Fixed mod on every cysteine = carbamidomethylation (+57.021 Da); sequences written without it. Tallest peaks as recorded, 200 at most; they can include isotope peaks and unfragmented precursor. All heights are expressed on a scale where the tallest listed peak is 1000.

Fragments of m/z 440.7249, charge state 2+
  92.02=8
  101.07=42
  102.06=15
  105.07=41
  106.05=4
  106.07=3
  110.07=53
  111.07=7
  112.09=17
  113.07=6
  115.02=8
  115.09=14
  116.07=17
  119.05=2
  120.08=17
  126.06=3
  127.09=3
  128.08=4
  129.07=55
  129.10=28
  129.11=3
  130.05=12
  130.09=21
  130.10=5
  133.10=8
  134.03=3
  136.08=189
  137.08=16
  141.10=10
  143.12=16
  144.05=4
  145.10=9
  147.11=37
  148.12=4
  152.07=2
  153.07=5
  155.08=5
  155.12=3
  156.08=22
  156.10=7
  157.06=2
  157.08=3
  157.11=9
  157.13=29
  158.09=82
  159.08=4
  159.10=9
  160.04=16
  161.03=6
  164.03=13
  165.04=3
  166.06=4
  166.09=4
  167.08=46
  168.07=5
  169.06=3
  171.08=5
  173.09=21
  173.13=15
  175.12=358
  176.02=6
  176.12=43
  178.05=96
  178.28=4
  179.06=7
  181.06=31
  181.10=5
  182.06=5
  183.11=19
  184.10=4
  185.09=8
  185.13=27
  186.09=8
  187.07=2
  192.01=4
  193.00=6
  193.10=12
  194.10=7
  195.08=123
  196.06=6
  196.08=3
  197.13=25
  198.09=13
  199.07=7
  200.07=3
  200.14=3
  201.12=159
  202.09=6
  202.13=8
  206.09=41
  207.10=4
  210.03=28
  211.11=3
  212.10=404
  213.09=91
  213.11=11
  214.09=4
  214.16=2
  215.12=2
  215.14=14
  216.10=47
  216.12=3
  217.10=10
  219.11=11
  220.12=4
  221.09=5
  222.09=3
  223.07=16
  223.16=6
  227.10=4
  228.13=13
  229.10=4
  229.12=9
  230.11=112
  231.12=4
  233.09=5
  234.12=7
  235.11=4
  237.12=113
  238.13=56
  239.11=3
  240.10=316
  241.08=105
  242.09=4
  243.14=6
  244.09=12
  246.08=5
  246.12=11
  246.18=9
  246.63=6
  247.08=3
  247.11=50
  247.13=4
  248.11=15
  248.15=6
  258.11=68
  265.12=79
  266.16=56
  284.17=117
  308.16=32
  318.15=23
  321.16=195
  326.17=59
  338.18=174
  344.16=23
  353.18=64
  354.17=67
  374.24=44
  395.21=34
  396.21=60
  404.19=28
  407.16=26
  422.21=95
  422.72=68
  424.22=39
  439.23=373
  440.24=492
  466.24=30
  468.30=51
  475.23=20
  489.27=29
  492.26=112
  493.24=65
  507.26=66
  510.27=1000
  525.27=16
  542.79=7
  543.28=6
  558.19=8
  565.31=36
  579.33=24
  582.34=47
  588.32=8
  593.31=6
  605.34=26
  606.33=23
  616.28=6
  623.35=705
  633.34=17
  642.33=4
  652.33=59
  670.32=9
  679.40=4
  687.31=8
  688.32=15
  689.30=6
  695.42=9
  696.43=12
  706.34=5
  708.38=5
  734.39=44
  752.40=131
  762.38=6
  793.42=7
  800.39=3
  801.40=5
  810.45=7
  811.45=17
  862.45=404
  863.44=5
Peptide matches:
* QEIATYR | 0.90
Modifications: none | Explained intensity: 51% | Cleavages seen: 5 of 6 | Precursor neutral mass: 879.435 Da
Assignments:
101.07,a1
102.06,immonium E
112.09,immonium R-NH3
129.11,immonium R
136.08,immonium Y
137.08,immonium Y isotope
145.10,internal AT-CO
155.08,internal AT-H2O
157.11,y1-H2O
157.13,internal IA-CO
158.09,y1-NH3
159.10,y1-NH3 isotope
173.09,internal AT
175.12,y1
176.12,y1 isotope
185.13,internal IA
215.14,internal EI-CO
230.11,a2
231.12,a2 isotope
237.12,internal TY-CO
240.10,b2-H2O
241.08,b2-NH3
242.09,b2-NH3 isotope
243.14,internal EI
246.63,y4-H2O++
247.11,internal TY-H2O
247.13,y4-H2O++ isotope
248.11,internal TY-H2O isotope
258.11,b2
265.12,internal TY
321.16,y2-NH3
338.18,y2
353.18,b3-H2O
354.17,b3-NH3
422.21,y3-NH3
424.22,b4-H2O
492.26,y4-H2O
493.24,y4-NH3
510.27,y4
525.27,b5-H2O
543.28,b5
605.34,y5-H2O
606.33,y5-NH3
623.35,y5
706.34,b6
734.39,y6-H2O
752.40,y6

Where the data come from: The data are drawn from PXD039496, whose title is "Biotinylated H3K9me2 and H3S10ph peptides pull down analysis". The specimen is from Mus musculus. The sample: strain: EGFP-SSC cell line; material: spermatogonial stem cell lysate; time: 48 h differentiation co-culture; extract: biotin-streptavidin peptide pull-down, on-bead digest. Digestion enzyme: trypsin. What were the spectra measured on? Orbitrap Fusion Lumos. Fragments with a clear isotope pattern were recalculated as singly charged ions.